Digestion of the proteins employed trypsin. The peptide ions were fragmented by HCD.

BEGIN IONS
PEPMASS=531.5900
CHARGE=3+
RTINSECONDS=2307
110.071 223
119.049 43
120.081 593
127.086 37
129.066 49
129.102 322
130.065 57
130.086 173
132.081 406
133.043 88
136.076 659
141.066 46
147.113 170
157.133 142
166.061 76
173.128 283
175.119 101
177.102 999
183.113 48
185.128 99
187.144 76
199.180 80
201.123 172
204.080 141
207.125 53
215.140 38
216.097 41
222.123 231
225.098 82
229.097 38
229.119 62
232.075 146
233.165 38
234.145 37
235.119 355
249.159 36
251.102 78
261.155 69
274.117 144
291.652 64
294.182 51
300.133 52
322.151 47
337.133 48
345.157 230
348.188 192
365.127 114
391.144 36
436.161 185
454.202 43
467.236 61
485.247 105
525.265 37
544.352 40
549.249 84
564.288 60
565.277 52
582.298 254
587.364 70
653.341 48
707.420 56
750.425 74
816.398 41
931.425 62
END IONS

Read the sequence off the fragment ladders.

For the precursor at m/z 531.5900 in charge state 3+, the neutral mass is 1591.748 Da.

y-ion ladder, read starting at the C-terminus, from H2O plus a proton (19.018):
y1 147.113: +128.095 = K
y2 261.155: +114.042 = N
y3 348.188: +87.033 = S
y4 485.247: +137.059 = H
y5 582.298: +97.051 = P
y6 653.341: +71.043 = A
y7 816.398: +163.057 = Y
y8 931.425: +115.027 = D
From the final y ion to the full peptide (MH+): 661.33 = a gap of unknown composition

The b series is read from the N-terminus and starts from a proton (1.007):
b 365.127: +364.120 = a gap of unknown composition
b 436.161: +71.034 = A
b 549.249: +113.088 = L/I

From b 549.249, y 931.425 and the neutral mass: 113.09 = L/I

Together the steps give [gap 364.120]ALLDYAPHSNK, with each open stretch written as its mass. Read L as L or I.

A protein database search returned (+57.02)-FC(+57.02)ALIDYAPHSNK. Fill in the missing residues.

(+57.02)-FC(+57.02) accounts for the 364.120 gap (calc. 364.121).
The whole peptide comes to 1591.745 Da, against 1591.748 measured.

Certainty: high, 90%
Interpreted peaks: 110.071 imm(H), 120.081 imm(F), 129.102 y1-H2O, 130.086 y1-NH3, 133.043 imm(C(cam)), 136.076 imm(Y), 147.113 y1, 157.133 internal AL-CO, 177.102 a1, 185.128 internal AL, 201.123 internal ID-CO, 204.080 internal C(+57.02)A-CO, 207.125 internal PH-CO, 225.098 internal HS, 229.119 internal ID, 232.075 internal C(+57.02)A, 235.119 internal PH, 261.155 y2, 291.652 y5^2, 322.151 internal PHS, 337.133 a2, 345.157 internal C(+57.02)AL, 348.188 y3, 365.127 b2, 436.161 b3, 467.236 y4-H2O, 485.247 y4, 549.249 b4, 564.288 y5-H2O, 565.277 y5-NH3, 582.298 y5, 653.341 y6, 816.398 y7, 931.425 y8